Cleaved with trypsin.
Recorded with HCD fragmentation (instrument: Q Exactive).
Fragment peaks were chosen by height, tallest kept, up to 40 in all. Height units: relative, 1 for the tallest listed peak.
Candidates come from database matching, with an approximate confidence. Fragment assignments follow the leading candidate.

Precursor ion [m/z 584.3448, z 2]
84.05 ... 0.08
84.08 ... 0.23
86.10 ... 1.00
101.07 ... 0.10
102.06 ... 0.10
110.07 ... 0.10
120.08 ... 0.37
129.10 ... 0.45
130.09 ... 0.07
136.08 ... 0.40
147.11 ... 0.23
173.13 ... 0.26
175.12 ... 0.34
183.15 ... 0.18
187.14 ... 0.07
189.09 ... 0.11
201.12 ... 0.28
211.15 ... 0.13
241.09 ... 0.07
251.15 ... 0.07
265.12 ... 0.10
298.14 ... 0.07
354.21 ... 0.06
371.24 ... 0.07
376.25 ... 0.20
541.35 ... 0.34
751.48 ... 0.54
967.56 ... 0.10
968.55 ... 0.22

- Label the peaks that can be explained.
  86.10	imm. L/I
173.13	a2
175.12	y1
183.15	int(PI-CO)
201.12	b2
211.15	int(PI)
298.14	b3-H2O
354.21	y3-NH3
371.24	y3
376.25	y7²⁺
541.35	y5
751.48	y7
967.56	y9

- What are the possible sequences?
  VTDTPIAVPVR - 0.99

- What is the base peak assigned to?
  At m/z 86.10: imm. L/I, corresponding to the immonium ion of leucine or isoleucine.